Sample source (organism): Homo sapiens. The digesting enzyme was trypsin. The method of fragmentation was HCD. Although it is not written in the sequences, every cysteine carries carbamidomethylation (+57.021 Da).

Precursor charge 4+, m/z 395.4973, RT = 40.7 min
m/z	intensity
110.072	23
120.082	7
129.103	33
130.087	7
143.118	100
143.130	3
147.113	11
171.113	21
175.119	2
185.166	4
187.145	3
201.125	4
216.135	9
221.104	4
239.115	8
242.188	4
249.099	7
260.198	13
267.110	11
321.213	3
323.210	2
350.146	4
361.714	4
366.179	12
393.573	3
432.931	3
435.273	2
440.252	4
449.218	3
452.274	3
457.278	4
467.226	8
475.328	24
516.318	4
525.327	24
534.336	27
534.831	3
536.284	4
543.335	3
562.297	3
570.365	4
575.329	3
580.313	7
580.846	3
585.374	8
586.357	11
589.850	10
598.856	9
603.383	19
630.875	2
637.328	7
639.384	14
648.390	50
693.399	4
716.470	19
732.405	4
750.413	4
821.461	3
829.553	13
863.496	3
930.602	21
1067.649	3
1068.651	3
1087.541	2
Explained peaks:
y1	147.113
y2	260.198
y4	475.328
y5	603.383
y6	716.470
y7	829.553
y8	930.602
y9++	534.336
y10++	598.856
y11++	648.390
b2	171.113
b7	750.413
b8	863.496
y1-H2O	129.103
y1-NH3	130.087
y2-H2O	242.188
y5-H2O	585.374
y5-NH3	586.357
y9-H2O++	525.327
y10-H2O++	589.850
y11-H2O++	639.384
b7-H2O	732.405
a2	143.118
internal SK	216.135
internal HT-H2O	221.104
internal HT	239.115
internal EH-H2O	249.099
internal EH	267.110
internal VEH	366.179
internal LQSK	457.278
internal VEHT	467.226
imm H	110.072
Candidate sequences:
#1 IGIVEHTLLQSKLK [99%]
Mods: none; Elemental formula: C72H127N19O20; Intensity explained: 82%; Bonds covered: 11 of 13; Source protein: Intraflagellar transport protein 57 homolog (IFT57, Q9NWB7); Protein's organism: Homo sapiens; Residues whose order the peaks leave open: I1-G2, S11-K12